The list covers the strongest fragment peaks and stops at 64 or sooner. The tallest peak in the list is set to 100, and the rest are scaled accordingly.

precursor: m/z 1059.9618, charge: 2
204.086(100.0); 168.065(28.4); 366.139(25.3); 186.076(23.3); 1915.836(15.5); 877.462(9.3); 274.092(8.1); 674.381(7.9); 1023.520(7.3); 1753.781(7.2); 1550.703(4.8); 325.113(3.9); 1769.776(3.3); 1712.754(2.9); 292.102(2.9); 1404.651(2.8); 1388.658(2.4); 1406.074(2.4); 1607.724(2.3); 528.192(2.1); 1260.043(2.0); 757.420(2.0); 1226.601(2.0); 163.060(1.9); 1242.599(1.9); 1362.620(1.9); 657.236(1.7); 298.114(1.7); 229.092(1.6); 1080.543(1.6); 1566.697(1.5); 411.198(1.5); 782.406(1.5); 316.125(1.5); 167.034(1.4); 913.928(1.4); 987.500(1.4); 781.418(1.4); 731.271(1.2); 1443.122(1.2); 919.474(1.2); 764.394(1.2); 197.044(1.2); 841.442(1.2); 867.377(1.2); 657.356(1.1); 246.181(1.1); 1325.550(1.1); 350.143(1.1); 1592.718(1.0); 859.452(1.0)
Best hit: GGNLSVK plus an N-glycan near 1445 Da; its composition is open
Probability: 90%
Other contenders: none
Precursor neutral mass: 2117.909 Da
Peaks accounted for: 204.086 = HexNAc | 168.065 = HexNAc-2H2O | 366.139 = HexHexNAc | 186.076 = HexNAc-H2O | 877.462 = Y1+ | 674.381 = Y0+ | 1023.520 = Y1+Fuc+ | 1404.651 = Y4+ | 528.192 = Hex2HexNAc | 1226.601 = Y2+Fuc+ | 1242.599 = Y3+ | 229.092 = b3+ | 1080.543 = Y2+ | 1566.697 = Y5+ | 411.198 = b5-H2O+ | 246.181 = y2+

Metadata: Proteins were cut into peptides with trypsin. Fragmentation was done with HCD.